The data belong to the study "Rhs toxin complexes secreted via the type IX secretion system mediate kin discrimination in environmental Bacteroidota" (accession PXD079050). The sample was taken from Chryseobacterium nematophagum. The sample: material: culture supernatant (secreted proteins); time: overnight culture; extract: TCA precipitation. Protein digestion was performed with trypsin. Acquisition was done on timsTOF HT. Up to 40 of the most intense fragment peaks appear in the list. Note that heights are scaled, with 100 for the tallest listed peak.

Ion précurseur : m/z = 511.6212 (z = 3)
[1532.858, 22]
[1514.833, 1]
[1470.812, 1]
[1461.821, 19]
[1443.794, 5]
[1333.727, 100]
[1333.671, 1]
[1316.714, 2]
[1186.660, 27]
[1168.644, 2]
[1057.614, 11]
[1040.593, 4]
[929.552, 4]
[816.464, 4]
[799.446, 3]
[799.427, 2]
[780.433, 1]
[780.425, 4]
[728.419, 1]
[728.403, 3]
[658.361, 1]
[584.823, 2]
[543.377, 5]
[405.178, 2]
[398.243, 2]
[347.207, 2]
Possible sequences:
1. AKFEQLASDLVRR - secure, 99%
Mods: none
Chemical formula: C67H113N21O20
Mass error: -3.5 ppm
Share of listed intensity explained: 94%
Backbone bonds with an ion: 7 of 12
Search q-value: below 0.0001
From protein: Chaperone protein DnaK (dnaK, A0A3M7LBM4)
Position in protein: 297-309
Taxon: Chryseobacterium nematophagum
Interpreted peaks: [(347.207, "b3"), (405.178, "int FEQ"), (543.377, "y4"), (584.823, "y10-H2O++"), (658.361, "y11-H2O++"), (728.403, "y6-NH3"), (799.446, "y7-NH3"), (816.464, "y7"), (929.552, "y8"), (1040.593, "y9-NH3"), (1057.614, "y9"), (1168.644, "y10-H2O"), (1186.660, "y10"), (1316.714, "y11-NH3"), (1333.727, "y11"), (1443.794, "y12-H2O"), (1461.821, "y12"), (1532.858, "precursor")]